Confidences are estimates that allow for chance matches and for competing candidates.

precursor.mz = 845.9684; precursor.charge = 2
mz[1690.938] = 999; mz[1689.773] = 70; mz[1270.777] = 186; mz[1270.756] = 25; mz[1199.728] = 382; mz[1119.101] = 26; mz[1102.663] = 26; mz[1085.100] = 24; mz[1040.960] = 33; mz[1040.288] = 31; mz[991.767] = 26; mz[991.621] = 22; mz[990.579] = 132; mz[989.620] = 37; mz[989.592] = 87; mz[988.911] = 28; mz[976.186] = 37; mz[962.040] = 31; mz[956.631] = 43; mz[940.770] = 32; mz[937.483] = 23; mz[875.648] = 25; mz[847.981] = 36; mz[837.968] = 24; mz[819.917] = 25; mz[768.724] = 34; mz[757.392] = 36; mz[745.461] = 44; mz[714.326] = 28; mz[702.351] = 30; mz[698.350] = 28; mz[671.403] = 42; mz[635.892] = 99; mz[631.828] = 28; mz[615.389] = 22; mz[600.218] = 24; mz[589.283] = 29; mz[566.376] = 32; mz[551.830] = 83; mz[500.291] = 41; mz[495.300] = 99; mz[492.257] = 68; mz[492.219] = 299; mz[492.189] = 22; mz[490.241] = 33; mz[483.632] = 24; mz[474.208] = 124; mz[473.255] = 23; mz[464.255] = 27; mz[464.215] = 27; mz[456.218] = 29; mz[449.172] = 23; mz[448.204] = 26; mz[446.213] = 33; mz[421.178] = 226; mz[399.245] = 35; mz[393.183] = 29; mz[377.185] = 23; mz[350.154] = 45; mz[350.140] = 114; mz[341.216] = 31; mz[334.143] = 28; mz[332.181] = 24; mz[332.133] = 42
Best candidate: DSFAAPLPFSEILKR [0.90]
PTMs: none
Theoretical neutral mass: 1689.9090 Da
Mass error: +7.8 ppm
Share of listed intensity explained: 62%
Backbone bonds with an ion: 6 of 14
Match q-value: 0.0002
Order not fixed by the main ion series: D1-F3, P8-F9, S10-R15
Marked peaks: y6 745.461, y8 989.592, y8²⁺ 495.300, y9 1102.663, y9²⁺ 551.830, y10 1199.728, y11 1270.756, y11²⁺ 635.892, y12²⁺ 671.403, b3 350.140, b4 421.178, b5 492.219, b7 702.351, b3-H2O 332.133, b5-H2O 474.208, a4 393.183, precursor 1690.938, int SFAA 377.185

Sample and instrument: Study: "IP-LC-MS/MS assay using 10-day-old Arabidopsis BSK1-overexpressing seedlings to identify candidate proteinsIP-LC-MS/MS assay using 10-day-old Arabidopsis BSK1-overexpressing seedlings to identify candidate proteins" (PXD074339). This sample is of Arabidopsis thaliana origin. Sample details: material: seedlings; time: 10 days; extract: anti-GFP immunoprecipitation. The peptides come from proteins digested with trypsin. These are CID spectra acquired on timsTOF Pro.